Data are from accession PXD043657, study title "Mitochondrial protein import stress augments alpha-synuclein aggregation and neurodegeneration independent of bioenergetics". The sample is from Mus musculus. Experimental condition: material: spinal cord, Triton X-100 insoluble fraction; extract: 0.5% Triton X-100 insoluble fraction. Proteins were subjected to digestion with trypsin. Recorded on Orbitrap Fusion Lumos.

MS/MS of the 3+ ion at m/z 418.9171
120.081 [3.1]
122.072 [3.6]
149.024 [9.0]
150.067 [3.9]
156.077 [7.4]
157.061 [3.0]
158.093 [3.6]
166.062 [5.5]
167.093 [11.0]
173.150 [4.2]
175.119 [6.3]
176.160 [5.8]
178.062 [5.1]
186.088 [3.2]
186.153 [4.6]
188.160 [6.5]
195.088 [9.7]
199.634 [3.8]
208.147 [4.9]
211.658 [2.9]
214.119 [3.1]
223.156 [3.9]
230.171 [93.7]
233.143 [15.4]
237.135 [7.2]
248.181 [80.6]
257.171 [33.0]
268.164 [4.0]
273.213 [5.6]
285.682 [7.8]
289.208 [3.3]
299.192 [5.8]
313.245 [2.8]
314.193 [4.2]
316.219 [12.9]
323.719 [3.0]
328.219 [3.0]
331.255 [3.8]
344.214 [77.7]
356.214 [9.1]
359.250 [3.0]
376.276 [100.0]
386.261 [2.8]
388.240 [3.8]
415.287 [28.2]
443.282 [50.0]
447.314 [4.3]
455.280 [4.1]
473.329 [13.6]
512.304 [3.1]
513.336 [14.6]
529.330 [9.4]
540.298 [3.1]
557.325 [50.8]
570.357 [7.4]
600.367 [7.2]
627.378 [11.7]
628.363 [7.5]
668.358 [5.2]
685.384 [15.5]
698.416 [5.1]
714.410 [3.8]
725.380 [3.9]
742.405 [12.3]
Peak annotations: y1 +K[+229.1629] = 376.28, y2 +H = 513.34, y2(2+) = 257.17, y3 +G = 570.36, y3(2+) = 285.68, y4 +G = 627.38, y4(2+) = 314.19, y5 +A = 698.42, b1 +[+229.1629]-N = 344.21, b2 +V = 443.28, b3 +N = 557.33, b4 +A = 628.36, b5 +G = 685.38, b6 +G = 742.41, y1-NH3 = 359.25, b3-NH3 = 540.30, b5-NH3 = 668.36, b6-NH3 = 725.38, a1 = 316.22, a2 = 415.29, a3 = 529.33, a4 = 600.37, a6 = 714.41, internal-NA-CO = 158.09, internal-GH-CO = 167.09, internal-NA = 186.09, internal-GH = 195.09, internal-VN = 214.12, cleaved tag = 230.17
Leading candidate: [+229.1629]-NVNAGGHK[+229.1629], probability 0.99
Elemental formula: C48[13C]8H93N15[15N]2O15 | Mass error: +3.9 ppm | Bond coverage: 7 of 7 | Species: Mus musculus | Precursor neutral mass: 1253.729 Da | Order not shown by the fragments: none